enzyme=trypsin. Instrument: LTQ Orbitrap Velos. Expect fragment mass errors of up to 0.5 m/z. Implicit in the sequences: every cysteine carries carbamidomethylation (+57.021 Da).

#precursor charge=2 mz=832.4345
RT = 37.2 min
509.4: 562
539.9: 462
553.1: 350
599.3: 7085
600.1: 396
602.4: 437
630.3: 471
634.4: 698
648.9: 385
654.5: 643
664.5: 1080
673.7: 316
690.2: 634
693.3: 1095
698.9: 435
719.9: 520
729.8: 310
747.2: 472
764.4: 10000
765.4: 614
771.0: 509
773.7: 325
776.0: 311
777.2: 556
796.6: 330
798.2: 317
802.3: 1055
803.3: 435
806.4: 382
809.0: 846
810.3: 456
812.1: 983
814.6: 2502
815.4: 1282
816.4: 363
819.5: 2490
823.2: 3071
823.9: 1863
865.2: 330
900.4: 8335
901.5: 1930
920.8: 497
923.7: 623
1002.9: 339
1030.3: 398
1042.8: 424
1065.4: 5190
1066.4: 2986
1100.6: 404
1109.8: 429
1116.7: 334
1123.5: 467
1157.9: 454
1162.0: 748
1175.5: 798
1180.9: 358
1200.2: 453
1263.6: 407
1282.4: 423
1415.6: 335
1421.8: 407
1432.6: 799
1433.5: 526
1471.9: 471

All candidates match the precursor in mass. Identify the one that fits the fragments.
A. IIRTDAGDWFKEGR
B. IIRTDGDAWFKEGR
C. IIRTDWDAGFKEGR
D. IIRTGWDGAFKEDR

IIRTDWDAGFKEGR, choice C. Matched b and y ions: 6 for A, 7 for B, 9 for C and 4 for D.

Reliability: near certain
Peak annotations: 764.4: y7, 900.4: b7, 599.3: b5, 1065.4: y9, 823.2: prec-H2O^2+, 1066.4: y9 13C, 901.5: b7 13C, 693.3: y6, 1432.6: b12, 1175.5: b10, 765.4: y7 13C, 1433.5: b12 13C, 1415.6: b12-NH3